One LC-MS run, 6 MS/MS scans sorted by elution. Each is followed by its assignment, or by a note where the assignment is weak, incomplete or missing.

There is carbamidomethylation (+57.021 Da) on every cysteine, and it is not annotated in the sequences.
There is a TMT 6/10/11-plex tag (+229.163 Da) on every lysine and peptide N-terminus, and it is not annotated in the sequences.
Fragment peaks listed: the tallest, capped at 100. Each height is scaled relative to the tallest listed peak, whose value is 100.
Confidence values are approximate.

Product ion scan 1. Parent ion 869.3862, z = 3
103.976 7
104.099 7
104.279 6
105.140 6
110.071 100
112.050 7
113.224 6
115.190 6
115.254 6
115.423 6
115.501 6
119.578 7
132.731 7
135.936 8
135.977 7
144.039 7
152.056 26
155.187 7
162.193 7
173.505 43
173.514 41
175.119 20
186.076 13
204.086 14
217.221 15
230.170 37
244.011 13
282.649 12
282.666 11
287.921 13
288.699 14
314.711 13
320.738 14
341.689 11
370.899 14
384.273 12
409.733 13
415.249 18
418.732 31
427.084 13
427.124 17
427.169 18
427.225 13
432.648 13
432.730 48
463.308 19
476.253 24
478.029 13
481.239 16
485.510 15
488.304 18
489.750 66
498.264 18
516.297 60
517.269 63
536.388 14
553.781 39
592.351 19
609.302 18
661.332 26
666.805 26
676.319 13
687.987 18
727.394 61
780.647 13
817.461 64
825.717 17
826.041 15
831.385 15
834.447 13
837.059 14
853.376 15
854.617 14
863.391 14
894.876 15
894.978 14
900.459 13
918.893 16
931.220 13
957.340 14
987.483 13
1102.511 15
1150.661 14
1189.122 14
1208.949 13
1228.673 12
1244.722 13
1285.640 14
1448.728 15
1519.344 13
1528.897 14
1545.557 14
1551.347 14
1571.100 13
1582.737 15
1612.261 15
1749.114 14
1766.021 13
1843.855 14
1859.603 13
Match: GQTPNHNQQDGDSGS(+79.97)LGSPSASR (prob. 50%) or GQTPNHNQQDGDSGSLGS(+79.97)PSASR (prob. 40%) or GQTPNHNQQDGDS(+79.97)GSLGSPSASR (prob. 5%)
From protein: Sphingomyelin phosphodiesterase 3 (SMPD3, Q9NY59)
Neutral mass: 2605.137 Da
Peak identities for the first candidate:
| m/z | ion |
|---|---|
| 175.119 | y1+ |
| 517.269 | y5+ |
| 661.332 | y7+ |
| 415.249 | b2+ |
| 516.297 | b3+ |
| 727.394 | b5+ |
| 432.730 | b6++ |
| 489.750 | b7++ |
| 553.781 | b8++ |
| 900.459 | y10-H3PO4+ |
| 987.483 | y11-H3PO4+ |
| 1102.511 | y12-H3PO4+ |
| 481.239 | b7-NH3++ |
| 609.302 | b9-NH3++ |
| 666.805 | b10-NH3++ |
| 488.304 | a3+ |
| 863.391 | parent-H2O+++ |
| 427.084 | int(DSGS(+79.97)) |
| 110.071 | immonium H |
| 230.170 | whole tag |

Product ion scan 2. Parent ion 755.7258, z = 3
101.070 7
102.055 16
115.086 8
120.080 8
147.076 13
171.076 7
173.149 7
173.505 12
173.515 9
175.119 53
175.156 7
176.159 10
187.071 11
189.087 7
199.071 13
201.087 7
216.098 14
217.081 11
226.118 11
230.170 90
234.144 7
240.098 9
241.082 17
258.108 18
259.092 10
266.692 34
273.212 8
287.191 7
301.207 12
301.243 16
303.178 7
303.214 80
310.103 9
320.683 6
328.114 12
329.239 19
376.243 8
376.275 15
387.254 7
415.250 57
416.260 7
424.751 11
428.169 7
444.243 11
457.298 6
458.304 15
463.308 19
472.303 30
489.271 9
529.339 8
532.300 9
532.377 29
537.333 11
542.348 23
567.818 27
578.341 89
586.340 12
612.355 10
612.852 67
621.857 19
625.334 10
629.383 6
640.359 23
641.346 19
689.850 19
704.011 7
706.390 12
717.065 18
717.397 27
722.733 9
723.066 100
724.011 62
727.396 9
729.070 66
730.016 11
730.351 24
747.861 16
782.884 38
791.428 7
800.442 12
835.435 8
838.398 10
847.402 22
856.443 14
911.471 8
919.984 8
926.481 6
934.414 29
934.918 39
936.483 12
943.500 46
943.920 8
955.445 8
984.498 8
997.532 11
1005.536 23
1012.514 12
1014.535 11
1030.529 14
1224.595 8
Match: VQEKPDS(+79.97)PGGSTQIQR (prob. 99%)
PTMs: phosphorylation on S7
Backbone bonds with an ion: 9 of 15
From protein: Unconventional myosin-IXb (MYO9B, Q13459)
Neutral mass: 2264.156 Da
Peak identities:
| m/z | ion |
|---|---|
| 175.119 | y1+ |
| 303.178 | y2+ |
| 416.260 | y3+ |
| 943.500 | y9+ |
| 329.239 | b1+ |
| 457.298 | b2+ |
| 586.340 | b3+ |
| 472.303 | b4++ |
| 578.341 | b6++ |
| 926.481 | y9-NH3+ |
| 1012.514 | y10-H3PO4+ |
| 1224.595 | y12-H3PO4+ |
| 791.428 | y13-H3PO4++ |
| 919.984 | y15-H3PO4++ |
| 612.852 | b7-H3PO4++ |
| 301.243 | a1+ |
| 723.066 | parent-H3PO4+++ |
| 101.070 | immonium Q |
| 102.055 | immonium E |
| 230.170 | whole tag |

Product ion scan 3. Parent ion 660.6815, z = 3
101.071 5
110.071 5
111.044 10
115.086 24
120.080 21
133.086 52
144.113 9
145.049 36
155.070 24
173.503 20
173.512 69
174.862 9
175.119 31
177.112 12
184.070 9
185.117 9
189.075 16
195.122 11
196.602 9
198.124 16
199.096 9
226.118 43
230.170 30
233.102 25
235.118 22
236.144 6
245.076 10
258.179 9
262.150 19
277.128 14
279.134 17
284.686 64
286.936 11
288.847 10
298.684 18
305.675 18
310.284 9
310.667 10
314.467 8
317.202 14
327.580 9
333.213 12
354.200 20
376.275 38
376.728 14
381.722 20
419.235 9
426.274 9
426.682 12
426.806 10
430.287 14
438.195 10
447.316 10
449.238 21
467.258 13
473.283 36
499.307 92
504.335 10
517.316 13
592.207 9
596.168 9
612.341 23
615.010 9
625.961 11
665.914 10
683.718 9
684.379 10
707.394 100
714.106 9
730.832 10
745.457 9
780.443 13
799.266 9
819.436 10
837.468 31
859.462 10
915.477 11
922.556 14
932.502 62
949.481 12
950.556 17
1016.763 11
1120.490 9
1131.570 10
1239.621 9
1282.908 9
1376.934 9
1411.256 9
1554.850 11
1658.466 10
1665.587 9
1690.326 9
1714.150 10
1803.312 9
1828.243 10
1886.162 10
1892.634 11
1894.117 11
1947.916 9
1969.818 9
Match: SIS(+79.97)PPSGLPQPHGGALR (prob. 55%) or SISPPS(+79.97)GLPQPHGGALR (prob. 45%)
From protein: Whirlin (WHRN, Q9P202)
Neutral mass: 1979.023 Da
Peak identities for the first candidate:
| m/z | ion |
|---|---|
| 175.119 | y1+ |
| 473.283 | y5+ |
| 305.675 | y6++ |
| 707.394 | y7+ |
| 354.200 | y7++ |
| 932.502 | y9+ |
| 317.202 | b1+ |
| 430.287 | b2+ |
| 915.477 | y9-NH3+ |
| 499.307 | b3-H3PO4+ |
| 780.443 | b6-H3PO4+ |
| 837.468 | b7-H3PO4+ |
| 950.556 | b8-H3PO4+ |
| 101.071 | immonium Q |
| 110.071 | immonium H |
| 230.170 | whole tag |

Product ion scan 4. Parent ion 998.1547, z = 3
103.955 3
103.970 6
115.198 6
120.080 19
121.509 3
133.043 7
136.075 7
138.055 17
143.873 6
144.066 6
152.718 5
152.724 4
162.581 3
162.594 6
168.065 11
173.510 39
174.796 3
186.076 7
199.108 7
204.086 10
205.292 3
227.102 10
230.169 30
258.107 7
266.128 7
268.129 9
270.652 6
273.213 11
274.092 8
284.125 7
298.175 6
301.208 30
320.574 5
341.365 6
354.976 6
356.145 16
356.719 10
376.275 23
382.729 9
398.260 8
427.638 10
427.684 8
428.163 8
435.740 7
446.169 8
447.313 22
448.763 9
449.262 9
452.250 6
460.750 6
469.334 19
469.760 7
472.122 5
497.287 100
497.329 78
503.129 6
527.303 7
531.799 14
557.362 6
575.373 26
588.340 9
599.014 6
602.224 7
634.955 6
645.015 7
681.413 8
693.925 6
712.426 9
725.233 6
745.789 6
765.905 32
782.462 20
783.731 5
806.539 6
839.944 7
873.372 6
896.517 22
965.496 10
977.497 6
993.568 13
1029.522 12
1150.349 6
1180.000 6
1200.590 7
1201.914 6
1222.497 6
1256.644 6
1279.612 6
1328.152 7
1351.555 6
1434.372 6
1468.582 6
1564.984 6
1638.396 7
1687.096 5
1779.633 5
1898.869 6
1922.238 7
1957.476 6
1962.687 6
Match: APVPSTCSSTFPEELS(+79.97)PPSHQAK (prob. 99%)
PTMs: phosphorylation on S16
Backbone bonds with an ion: 12 of 22
From protein: Nuclear mitotic apparatus protein 1 (NUMA1, Q14980)
Neutral mass: 2991.442 Da
Peak identities:
| m/z | ion |
|---|---|
| 376.275 | y1+ |
| 447.313 | y2+ |
| 575.373 | y3+ |
| 712.426 | y4+ |
| 356.719 | y4++ |
| 896.517 | y6+ |
| 448.763 | y6++ |
| 993.568 | y7+ |
| 497.287 | y7++ |
| 301.208 | b1+ |
| 398.260 | b2+ |
| 497.329 | b3+ |
| 681.413 | b5+ |
| 782.462 | b6+ |
| 1029.522 | b8+ |
| 557.362 | y3-H2O+ |
| 531.799 | y8-H3PO4++ |
| 588.340 | y9-H3PO4++ |
| 765.905 | y12-H3PO4++ |
| 273.213 | a1+ |
| 469.334 | a3+ |
| 965.496 | parent-H3PO4+++ |
| 199.108 | int(PE-CO) |
| 227.102 | int(PE) |
| 356.145 | int(PEE) |
| 446.169 | int(PSTC) |
| 120.080 | immonium F |
| 133.043 | immonium C(cam) |
| 230.169 | whole tag |
| 449.262 | y6++ 13C |

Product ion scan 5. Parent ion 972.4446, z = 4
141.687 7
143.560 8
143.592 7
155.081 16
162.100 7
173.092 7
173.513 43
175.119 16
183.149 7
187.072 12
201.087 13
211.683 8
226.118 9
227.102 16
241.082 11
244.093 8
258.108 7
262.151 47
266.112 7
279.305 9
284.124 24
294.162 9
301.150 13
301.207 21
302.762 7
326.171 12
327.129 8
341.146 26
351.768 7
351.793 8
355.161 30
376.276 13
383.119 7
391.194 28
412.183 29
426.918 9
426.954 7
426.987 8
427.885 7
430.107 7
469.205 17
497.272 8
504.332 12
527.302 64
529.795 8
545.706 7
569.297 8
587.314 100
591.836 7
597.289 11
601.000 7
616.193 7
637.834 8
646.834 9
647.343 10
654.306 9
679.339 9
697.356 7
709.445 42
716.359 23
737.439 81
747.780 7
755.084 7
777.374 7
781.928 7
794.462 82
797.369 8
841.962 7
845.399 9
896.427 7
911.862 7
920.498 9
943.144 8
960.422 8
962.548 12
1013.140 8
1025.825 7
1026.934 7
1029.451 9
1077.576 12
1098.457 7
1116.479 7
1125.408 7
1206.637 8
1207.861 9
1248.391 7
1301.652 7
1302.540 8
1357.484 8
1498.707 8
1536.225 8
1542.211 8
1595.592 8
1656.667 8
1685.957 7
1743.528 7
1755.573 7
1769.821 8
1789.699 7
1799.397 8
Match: APEPLGPADQSELGPEQLEAEVGESS(+79.97)DEEPVESR (prob. 75%) or APEPLGPADQSELGPEQLEAEVGES(+79.97)SDEEPVESR (prob. 15%)
From protein: Caveolae-associated protein 3 (CAVIN3, Q969G5)
Neutral mass: 3885.749 Da
Peak identities for the first candidate:
| m/z | ion |
|---|---|
| 175.119 | y1+ |
| 262.151 | y2+ |
| 391.194 | y3+ |
| 587.314 | y5+ |
| 294.162 | y5++ |
| 716.359 | y6+ |
| 845.399 | y7+ |
| 960.422 | y8+ |
| 301.207 | b1+ |
| 527.302 | b3+ |
| 737.439 | b5+ |
| 794.462 | b6+ |
| 962.548 | b8+ |
| 1077.576 | b9+ |
| 1029.451 | y9-H3PO4+ |
| 1116.479 | y10-H3PO4+ |
| 1302.540 | y12-H3PO4+ |
| 709.445 | a5+ |
| 226.118 | int(GPA) |
| 284.124 | int(PAD) |
| 326.171 | int(EPV) |
| 341.146 | int(GPAD) |
| 355.161 | int(PEQ) |
| 412.183 | int(PADQ) |
| 597.289 | int(PEQLE) |

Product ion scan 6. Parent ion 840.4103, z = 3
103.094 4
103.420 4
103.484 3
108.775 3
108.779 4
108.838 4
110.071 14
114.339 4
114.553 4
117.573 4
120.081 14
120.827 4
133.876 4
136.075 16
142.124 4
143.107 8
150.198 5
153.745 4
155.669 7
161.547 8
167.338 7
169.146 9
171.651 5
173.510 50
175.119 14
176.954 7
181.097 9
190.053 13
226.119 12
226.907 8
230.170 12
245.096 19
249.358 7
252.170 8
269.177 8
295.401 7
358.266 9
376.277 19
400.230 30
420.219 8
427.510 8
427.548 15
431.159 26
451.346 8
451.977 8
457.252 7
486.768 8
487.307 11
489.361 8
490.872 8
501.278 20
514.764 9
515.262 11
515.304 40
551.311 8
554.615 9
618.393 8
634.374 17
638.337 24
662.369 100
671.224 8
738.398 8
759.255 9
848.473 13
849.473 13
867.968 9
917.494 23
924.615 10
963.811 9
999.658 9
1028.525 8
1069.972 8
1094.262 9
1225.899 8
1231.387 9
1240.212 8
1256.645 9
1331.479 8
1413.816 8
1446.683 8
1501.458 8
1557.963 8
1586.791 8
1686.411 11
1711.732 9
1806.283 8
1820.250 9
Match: GVEFPM(+15.99)ADLDALS(+79.97)PIHTPQR (prob. 90%)
PTMs: oxidation on M6 and phosphorylation on S13
Backbone bonds with an ion: 7 of 19
From protein: TOM1-like protein 2 (TOM1L2, Q6ZVM7)
Neutral mass: 2518.209 Da
Peak identities:
| m/z | ion |
|---|---|
| 175.119 | y1+ |
| 400.230 | y3+ |
| 501.278 | y4+ |
| 638.337 | y5+ |
| 848.473 | y7+ |
| 515.304 | b3+ |
| 662.369 | b4+ |
| 917.494 | y8-H3PO4+ |
| 551.311 | y10-H3PO4++ |
| 1028.525 | b8-CH4SO+ |
| 358.266 | a2+ |
| 487.307 | a3+ |
| 634.374 | a4+ |
| 431.159 | int(PM(+15.99)AD) |
| 110.071 | immonium H |
| 120.081 | immonium F |
| 230.170 | whole tag |
| 849.473 | y7+ 13C |

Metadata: The sample was taken from Homo sapiens. Experimental condition: material: pituitary tumour tissue; clinical group: non-functioning pituitary tumour; extract: TiO2 phosphopeptide enrichment; tmt channels: non-invasive/non-recurrent (126), invasive (127, 129), recurrent (130); fraction: bRPLC fraction 2. The digestion used trypsin. Recorded with HCD fragmentation (instrument: LTQ Orbitrap).